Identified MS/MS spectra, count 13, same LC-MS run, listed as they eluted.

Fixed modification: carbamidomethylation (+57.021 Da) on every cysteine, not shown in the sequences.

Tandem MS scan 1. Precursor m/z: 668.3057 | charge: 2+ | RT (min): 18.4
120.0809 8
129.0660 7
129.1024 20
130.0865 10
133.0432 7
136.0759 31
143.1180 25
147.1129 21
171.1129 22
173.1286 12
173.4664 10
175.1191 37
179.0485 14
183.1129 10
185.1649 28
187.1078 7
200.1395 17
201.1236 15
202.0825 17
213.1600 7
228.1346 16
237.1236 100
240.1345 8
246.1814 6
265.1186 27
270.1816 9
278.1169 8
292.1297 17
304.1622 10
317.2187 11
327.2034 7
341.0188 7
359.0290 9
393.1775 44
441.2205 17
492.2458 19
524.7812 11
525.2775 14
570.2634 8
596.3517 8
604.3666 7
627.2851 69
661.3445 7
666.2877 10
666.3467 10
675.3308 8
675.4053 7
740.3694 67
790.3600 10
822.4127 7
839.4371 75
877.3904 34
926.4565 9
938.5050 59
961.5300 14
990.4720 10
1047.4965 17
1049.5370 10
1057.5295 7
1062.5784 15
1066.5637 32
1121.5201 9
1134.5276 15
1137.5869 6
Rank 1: SNSGLSDEEIER (0.90)
Peak assignments: 175.1191: y1, 202.0825: b2, 304.1622: y2, 675.3308: y5, 790.3600: y6, 877.3904: y7, 990.4720: y8, 1047.4965: y9, 1134.5276: y10

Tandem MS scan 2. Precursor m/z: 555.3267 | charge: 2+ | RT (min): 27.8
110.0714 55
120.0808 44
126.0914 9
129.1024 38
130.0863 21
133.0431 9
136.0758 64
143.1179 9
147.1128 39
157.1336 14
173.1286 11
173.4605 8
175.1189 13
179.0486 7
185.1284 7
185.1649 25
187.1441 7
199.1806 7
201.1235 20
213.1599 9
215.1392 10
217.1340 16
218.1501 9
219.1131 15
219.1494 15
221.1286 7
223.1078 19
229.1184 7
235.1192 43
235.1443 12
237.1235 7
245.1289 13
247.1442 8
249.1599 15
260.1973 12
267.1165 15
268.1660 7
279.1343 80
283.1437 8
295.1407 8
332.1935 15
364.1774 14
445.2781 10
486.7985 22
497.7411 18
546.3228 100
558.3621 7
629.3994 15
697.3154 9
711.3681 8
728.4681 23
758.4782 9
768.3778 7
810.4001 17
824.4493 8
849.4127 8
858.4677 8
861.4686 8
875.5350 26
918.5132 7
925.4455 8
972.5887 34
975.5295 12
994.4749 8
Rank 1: HPFVAIIGGAK (0.99)
Peak assignments: 110.0714: immonium H, 120.0808: immonium F, 129.1024: y1-H2O, 130.0863: y1-NH3, 147.1128: y1, 157.1336: internal AI-CO, 185.1284: internal AI, 201.1235: y2-NH3, 217.1340: internal PF-CO, 218.1501: y2, 219.1494: internal FV-CO, 235.1192: b2, 245.1289: internal PF, 247.1442: internal FV, 332.1935: y4, 364.1774: b3-H2O, 445.2781: y5, 486.7985: y10++, 546.3228: precursor-H2O++, 558.3621: y6, 629.3994: y7, 728.4681: y8, 875.5350: y9, 972.5887: y10

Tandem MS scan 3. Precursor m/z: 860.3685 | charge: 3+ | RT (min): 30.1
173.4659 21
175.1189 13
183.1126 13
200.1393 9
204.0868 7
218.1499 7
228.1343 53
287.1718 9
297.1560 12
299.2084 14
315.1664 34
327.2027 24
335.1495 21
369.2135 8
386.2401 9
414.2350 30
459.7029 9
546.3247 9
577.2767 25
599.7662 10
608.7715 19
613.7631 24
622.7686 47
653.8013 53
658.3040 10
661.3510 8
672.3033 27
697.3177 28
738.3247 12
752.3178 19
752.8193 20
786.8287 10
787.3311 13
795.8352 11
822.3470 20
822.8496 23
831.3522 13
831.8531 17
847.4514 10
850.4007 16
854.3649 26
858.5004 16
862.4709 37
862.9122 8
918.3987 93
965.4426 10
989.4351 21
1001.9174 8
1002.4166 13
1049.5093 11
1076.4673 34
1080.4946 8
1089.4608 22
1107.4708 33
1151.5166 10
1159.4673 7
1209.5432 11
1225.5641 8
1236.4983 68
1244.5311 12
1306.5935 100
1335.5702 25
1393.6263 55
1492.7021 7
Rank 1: ENGGDRETFTHVCSAPEDIECR (0.90)
Peak assignments: 175.1189: y1, 335.1495: y2, 459.7029: y7++, 577.2767: y4, 613.7631: b11-H2O++, 622.7686: b11++, 672.3033: b12++, 752.3178: b13++, 752.8193: b13++ iso1, 786.8287: b14-H2O++, 787.3311: b14-H2O++ iso1, 795.8352: b14++, 822.3470: b15-H2O++, 822.8496: b15-H2O++ iso1, 831.3522: b15++, 831.8531: b15++ iso1, 854.3649: precursor-H2O+++, 918.3987: y7, 989.4351: y8, 1001.9174: b18++, 1002.4166: b18++ iso1, 1076.4673: y9, 1089.4608: b10-H2O, 1107.4708: b10, 1236.4983: y10, 1244.5311: b11, 1335.5702: y11

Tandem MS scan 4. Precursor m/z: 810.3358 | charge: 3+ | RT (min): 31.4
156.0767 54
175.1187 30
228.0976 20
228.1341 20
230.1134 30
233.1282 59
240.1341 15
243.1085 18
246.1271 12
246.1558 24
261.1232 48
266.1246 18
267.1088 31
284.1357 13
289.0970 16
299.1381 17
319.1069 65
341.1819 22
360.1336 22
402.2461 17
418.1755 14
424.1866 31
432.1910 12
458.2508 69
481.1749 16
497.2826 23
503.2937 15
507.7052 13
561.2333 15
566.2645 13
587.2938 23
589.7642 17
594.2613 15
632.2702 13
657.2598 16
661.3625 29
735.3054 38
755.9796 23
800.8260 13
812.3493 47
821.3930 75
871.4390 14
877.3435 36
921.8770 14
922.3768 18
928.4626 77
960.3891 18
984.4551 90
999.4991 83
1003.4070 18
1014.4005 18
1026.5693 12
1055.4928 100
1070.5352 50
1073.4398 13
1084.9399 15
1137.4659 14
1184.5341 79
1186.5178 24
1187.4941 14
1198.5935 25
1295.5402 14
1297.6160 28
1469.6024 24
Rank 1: YPYYNQMPETQHGYGNSDQH (0.99)
Peak assignments: 156.0767: y1, 233.1282: a2, 261.1232: b2, 266.1246: y2-H2O, 267.1088: y2-NH3, 284.1357: y2, 424.1866: b3, 507.7052: y9++, 657.2598: y6, 735.3054: y13++, 755.9796: y19+++, 800.8260: y14++, 877.3435: y8, 921.8770: y16++, 922.3768: y16++ iso1, 960.3891: b7, 1003.4070: y17++, 1014.4005: y9, 1073.4398: b18++, 1084.9399: y18++, 1137.4659: b19++, 1469.6024: y13

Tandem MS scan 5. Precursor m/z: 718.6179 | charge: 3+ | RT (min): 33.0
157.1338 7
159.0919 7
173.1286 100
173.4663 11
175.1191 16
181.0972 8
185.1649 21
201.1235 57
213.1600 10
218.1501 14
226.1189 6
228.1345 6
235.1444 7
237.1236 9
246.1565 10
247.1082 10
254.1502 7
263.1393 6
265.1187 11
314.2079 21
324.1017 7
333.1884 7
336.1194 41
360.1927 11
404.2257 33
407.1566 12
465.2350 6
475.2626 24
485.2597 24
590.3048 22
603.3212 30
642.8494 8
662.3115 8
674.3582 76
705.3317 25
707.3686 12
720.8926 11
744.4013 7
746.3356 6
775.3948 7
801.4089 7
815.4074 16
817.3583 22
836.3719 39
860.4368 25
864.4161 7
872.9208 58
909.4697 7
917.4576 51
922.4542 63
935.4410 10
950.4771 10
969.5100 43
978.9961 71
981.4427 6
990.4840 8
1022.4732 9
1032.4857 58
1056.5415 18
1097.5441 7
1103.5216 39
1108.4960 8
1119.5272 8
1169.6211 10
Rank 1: NGNTCHCQCSVMDWASAR (0.90)
Peak assignments: 159.0919: immonium W, 175.1191: y1, 246.1565: y2, 333.1884: y3, 404.2257: y4, 590.3048: y5, 705.3317: y6, 836.3719: y7, 935.4410: y8, 1022.4732: y9

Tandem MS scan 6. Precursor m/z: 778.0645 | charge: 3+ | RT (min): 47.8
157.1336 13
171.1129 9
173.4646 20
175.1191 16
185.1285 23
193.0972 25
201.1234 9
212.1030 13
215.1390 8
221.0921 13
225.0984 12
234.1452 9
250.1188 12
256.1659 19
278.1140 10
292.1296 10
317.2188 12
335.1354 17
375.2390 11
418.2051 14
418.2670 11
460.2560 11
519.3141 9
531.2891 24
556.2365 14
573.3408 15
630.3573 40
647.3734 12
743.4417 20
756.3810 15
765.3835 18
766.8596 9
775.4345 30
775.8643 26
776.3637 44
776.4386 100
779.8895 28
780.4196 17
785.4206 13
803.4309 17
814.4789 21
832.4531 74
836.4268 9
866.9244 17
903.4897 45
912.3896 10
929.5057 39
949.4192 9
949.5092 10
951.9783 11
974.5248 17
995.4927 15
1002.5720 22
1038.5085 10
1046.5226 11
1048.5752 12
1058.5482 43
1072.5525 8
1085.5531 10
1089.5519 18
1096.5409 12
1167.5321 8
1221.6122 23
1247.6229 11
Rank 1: LAAFGLTEPNAGTDAAGQQTTAVK (0.99)
Peak assignments: 157.1336: a2, 185.1285: b2, 201.1234: y4-NH3++, 256.1659: b3, 317.2188: y3, 418.2670: y4, 460.2560: b5, 519.3141: y5, 556.2365: internal PNAGTD, 573.3408: b6, 647.3734: y6, 756.3810: y16-H2O++, 765.3835: y16++, 775.4345: y7, 785.4206: b8-H2O, 803.4309: b8, 832.4531: y8, 903.4897: y9, 974.5248: y10, 1089.5519: y11, 1247.6229: y13

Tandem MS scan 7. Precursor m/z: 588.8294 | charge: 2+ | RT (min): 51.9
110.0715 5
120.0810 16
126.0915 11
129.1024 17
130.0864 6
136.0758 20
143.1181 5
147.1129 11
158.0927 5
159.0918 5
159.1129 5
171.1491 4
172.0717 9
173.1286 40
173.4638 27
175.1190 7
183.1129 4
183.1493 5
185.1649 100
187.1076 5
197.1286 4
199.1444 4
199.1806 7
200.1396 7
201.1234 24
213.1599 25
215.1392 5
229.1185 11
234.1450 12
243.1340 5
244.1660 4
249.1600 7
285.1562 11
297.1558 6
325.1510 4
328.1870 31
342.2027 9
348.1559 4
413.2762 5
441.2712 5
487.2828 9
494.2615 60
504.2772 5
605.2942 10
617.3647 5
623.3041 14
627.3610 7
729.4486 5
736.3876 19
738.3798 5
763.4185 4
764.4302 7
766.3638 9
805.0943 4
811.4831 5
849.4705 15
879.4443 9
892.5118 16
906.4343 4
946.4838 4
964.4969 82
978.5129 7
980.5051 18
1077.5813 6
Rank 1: VIDLLEPYSK (0.99)
Peak assignments: 129.1024: y1-H2O, 130.0864: y1-NH3, 136.0758: immonium Y, 147.1129: y1, 185.1649: a2, 201.1234: internal ID-CO, 213.1599: b2, 215.1392: internal LE-CO, 229.1185: internal ID, 234.1450: y2, 243.1340: internal LE, 328.1870: b3, 342.2027: internal IDL, 348.1559: internal PYS, 413.2762: a4, 441.2712: b4, 494.2615: y4, 605.2942: y5-H2O, 623.3041: y5, 736.3876: y6, 849.4705: y7, 946.4838: y8-H2O, 964.4969: y8, 1077.5813: y9

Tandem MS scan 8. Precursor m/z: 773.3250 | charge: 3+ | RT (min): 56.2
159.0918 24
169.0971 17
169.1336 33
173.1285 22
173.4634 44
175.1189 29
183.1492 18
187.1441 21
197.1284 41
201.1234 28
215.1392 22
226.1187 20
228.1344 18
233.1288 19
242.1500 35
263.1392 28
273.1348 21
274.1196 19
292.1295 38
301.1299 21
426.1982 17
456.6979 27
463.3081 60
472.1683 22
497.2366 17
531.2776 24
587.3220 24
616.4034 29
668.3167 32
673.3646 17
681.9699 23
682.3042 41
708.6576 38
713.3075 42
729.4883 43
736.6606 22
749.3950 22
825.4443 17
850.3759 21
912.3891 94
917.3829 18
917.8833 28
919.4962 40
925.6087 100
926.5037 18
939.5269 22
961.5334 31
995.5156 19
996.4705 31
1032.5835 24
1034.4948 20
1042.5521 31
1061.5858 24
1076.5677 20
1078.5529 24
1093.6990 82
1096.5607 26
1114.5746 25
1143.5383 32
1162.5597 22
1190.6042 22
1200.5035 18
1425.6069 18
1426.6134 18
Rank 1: NWDAAFGMPGASSNPCSETYR (0.90)
Peak assignments: 159.0918: immonium W, 175.1189: y1, 273.1348: a2, 301.1299: b2, 456.6979: y7++, 713.3075: y13++, 912.3891: y7, 1200.5035: y10, 1425.6069: y13, 1426.6134: y13 iso1

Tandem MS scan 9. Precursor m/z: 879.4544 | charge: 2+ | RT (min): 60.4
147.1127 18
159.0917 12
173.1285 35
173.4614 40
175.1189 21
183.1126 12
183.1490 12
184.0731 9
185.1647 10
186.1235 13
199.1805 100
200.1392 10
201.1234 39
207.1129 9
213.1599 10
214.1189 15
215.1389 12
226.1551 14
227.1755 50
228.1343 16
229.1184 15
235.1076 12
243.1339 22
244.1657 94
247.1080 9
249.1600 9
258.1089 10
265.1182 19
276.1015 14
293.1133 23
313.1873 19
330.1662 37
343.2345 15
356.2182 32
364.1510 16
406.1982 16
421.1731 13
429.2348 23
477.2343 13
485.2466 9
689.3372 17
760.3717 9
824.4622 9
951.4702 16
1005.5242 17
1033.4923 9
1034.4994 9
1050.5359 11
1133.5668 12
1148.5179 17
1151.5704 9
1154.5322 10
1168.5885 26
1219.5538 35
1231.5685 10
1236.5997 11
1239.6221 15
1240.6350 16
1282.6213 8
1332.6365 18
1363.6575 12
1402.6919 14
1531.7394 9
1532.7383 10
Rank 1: LIEYAYEQYELVPK (0.99)
Peak assignments: 147.1127: y1, 199.1805: a2, 226.1551: y2-H2O, 227.1755: b2, 244.1657: y2, 343.2345: y3, 356.2182: b3, 364.1510: internal EYA, 406.1982: internal IEY, 421.1731: internal YEQ, 477.2343: internal IEYA, 1005.5242: y8, 1151.5704: y9-NH3, 1168.5885: y9, 1239.6221: y10, 1240.6350: y10 iso1, 1402.6919: y11, 1531.7394: y12, 1532.7383: y12 iso1

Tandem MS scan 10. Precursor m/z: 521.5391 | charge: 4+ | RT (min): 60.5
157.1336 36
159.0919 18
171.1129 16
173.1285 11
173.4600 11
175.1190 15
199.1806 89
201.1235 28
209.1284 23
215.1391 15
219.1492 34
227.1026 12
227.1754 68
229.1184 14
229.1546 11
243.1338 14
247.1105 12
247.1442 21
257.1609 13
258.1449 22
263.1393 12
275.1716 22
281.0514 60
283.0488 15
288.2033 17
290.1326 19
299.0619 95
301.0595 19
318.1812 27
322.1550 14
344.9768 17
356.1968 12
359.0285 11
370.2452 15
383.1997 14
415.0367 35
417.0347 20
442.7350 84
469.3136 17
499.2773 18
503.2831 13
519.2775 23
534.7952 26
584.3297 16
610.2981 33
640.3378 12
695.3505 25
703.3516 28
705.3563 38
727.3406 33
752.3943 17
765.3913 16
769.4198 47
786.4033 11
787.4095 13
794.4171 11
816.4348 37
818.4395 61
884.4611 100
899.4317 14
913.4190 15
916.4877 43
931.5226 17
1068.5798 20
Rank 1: KLQVNGEFVALPFHLDQK (0.99)
Peak assignments: 257.1609: y2-H2O, 258.1449: y2-NH3, 263.1393: y6+++, 275.1716: y2, 318.1812: internal FVA, 370.2452: b3, 442.7350: y7++, 469.3136: b4, 499.2773: y8++, 503.2831: y4, 534.7952: y9++, 584.3297: y10++, 610.2981: internal PFHLD, 640.3378: y5, 752.3943: b7-NH3, 769.4198: b7, 787.4095: y6, 884.4611: y7, 916.4877: b8, 1068.5798: y9

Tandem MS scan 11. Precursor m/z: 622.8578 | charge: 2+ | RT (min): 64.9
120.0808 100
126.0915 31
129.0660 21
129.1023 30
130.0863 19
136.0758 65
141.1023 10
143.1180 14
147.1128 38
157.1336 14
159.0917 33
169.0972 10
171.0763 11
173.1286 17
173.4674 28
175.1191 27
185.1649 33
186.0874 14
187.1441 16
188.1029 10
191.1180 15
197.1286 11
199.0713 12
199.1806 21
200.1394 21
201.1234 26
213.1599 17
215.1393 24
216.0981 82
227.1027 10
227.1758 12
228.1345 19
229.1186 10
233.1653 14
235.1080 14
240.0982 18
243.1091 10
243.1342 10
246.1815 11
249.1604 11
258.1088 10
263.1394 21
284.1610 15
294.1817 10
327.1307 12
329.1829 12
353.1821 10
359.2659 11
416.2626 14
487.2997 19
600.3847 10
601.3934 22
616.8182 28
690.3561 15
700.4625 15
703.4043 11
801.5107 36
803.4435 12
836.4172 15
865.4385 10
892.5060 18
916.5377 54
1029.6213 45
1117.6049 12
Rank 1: TNLDTVLEIVK (0.99)
Peak assignments: 129.1023: y1-H2O, 130.0863: y1-NH3, 147.1128: y1, 188.1029: a2, 199.0713: b2-NH3, 216.0981: b2, 246.1815: y2, 329.1829: b3, 359.2659: y3, 601.3934: y5, 700.4625: y6, 801.5107: y7, 916.5377: y8, 1029.6213: y9

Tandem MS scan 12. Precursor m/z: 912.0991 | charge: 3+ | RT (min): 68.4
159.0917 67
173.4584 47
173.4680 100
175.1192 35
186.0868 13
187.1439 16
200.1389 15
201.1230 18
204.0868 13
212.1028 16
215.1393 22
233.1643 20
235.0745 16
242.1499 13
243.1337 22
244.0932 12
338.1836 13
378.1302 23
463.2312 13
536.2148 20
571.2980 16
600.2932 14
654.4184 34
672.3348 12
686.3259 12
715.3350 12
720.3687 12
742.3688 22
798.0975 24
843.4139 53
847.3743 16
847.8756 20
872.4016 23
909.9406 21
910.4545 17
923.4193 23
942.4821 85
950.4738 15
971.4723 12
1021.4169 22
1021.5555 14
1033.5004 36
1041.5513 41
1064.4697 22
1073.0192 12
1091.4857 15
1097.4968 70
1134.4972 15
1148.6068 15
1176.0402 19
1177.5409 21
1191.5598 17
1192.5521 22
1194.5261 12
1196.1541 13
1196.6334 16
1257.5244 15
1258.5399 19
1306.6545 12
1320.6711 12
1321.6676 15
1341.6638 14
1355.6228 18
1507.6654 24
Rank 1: TGFHFCGGSLISENWVVTAAHCGVK (0.90)
Peak assignments: 159.0917: immonium W, 463.2312: y4, 600.2932: y5, 742.3688: y7, 843.4139: y8, 847.3743: b15++, 847.8756: b15++ iso1, 942.4821: y9, 1041.5513: y10, 1064.4697: b10, 1073.0192: y20++, 1177.5409: b11, 1341.6638: y12, 1507.6654: b14

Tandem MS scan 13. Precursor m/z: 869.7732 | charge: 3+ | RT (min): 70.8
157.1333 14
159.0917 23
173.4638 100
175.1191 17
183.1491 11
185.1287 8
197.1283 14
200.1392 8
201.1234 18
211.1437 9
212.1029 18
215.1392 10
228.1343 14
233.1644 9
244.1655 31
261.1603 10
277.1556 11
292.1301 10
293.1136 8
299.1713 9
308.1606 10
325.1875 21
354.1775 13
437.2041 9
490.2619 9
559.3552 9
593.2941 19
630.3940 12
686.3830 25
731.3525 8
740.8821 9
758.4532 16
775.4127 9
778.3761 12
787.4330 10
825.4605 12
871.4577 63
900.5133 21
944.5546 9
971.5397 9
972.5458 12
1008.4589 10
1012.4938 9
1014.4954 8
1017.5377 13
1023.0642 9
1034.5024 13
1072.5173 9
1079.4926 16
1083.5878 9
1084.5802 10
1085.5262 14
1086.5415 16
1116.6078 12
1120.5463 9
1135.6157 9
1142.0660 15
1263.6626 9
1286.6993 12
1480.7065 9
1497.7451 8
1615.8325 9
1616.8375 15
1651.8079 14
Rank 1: NPIIFSFHPSAYECSVQAATVIR (0.90)
Peak assignments: 175.1191: y1, 212.1029: b2, 308.1606: b3-NH3, 325.1875: b3, 559.3552: y5, 630.3940: y6, 758.4532: y7, 944.5546: y9, 1085.5262: y19++, 1142.0660: y20++, 1651.8079: y15

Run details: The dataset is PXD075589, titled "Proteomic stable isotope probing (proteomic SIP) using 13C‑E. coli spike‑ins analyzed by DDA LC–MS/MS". Fecal and culture pellets lysed in SDS/DTT with sonication, TCA/acetone precipitation, urea resolubilisation, iodoacetamide alkylation, FASP trypsin digestion, desalting; spike-in mixes analysed by nanoLC-MS/MS (XSelect CSH C18) on Orbitrap Fusion in DDA mode. Recorded for this sample: organism: mouse gut microbiome with Escherichia coli spike-in; material: feces peptides spiked with E. coli peptides; treatment: 13C-labeled E. coli peptide spike-in; dose: 2 atom% 13C. Protease: trypsin. Instrument used: Orbitrap Fusion. Fragmentation used: HCD.